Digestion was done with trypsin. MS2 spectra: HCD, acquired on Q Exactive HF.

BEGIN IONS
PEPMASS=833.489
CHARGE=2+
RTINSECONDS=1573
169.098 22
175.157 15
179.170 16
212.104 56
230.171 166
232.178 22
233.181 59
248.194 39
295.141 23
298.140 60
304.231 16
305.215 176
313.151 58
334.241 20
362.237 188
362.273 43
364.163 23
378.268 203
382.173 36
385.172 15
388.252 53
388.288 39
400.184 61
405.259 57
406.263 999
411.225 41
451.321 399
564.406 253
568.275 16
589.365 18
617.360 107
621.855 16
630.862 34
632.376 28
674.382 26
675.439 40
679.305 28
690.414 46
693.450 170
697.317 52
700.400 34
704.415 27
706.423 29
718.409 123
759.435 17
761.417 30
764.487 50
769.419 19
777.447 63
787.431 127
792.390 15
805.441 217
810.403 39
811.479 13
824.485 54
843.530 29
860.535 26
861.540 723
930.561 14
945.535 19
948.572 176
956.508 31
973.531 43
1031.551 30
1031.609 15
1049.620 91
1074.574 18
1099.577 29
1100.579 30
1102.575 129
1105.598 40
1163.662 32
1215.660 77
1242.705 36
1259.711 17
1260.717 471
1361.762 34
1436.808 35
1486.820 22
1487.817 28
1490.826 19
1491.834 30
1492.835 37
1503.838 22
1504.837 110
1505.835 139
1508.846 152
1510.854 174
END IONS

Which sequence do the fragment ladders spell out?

The precursor ion (m/z 833.489, charge 2+) has a neutral mass of 1664.963 Da.

Series: y; read from: C-terminus; start: water plus a proton (19.018):
y1 451.321: +432.303 = K(+304.21)
y2 564.406: +113.085 = L/I
y3 693.450: +129.044 = E
y4 764.487: +71.037 = A
y5 861.540: +97.053 = P
y6 948.572: +87.032 = S
y7 1049.620: +101.048 = T
y8 1163.662: +114.042 = N
y9 1260.717: +97.055 = P
From the last y ion to the whole peptide (MH+): 405.25 = T with the terminal +304.21

For the b series, read from the N-terminus and start from a proton (1.007):
b1 406.263: +405.256 = T with the terminal +304.21
b3 617.360: +211.097 = a gap that fits N + P (order open)
b4 718.409: +101.049 = T
b5 805.441: +87.032 = S
b7 973.531: +168.090 = a gap that fits A + P (order open)
b8 1102.575: +129.044 = E
b9 1215.660: +113.085 = L/I
What remains between the final b ion and the whole peptide (MH+, less water)? 432.30 = K(+304.21)

The match is the peptide (tmtpro)-TPNTSPAELK(tmtpro). Its calculated mass is 1664.959 Da. The mass differences alone cannot distinguish L from I.

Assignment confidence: confident
Annotation:
- b1, 406.26
- y5, 861.54
- y9, 1260.72
- y1, 451.32
- y2, 564.41
- b5, 805.44
- a1, 378.27
- y6, 948.57
- tag ion, 305.22
- y3, 693.45
- b8, 1102.58
- b5-H2O, 787.43
- b4, 718.41
- b3, 617.36
- y7, 1049.62
- b9, 1215.66
- a5, 777.45
- internal PNTS, 400.18
- internal PAE, 298.14
- internal PNT, 313.15
- internal PN, 212.10
- p-H2O++, 824.49
- y4, 764.49
- a4, 690.41
- b7, 973.53
- internal PAEL, 411.23
- y3-H2O, 675.44
- y9-H2O, 1242.71
- y9++, 630.86
- b4-H2O, 700.40
- y8, 1163.66
- b7-NH3, 956.51
- y5-H2O, 843.53
- internal PNT-H2O, 295.14
- internal PA, 169.10
- a7, 945.54
- a8, 1074.57
- a3, 589.37
- internal PNTSPA, 568.28
- y9-H2O++, 621.86
- y7-H2O, 1031.61
- internal SPAE, 385.17
- y6-H2O, 930.56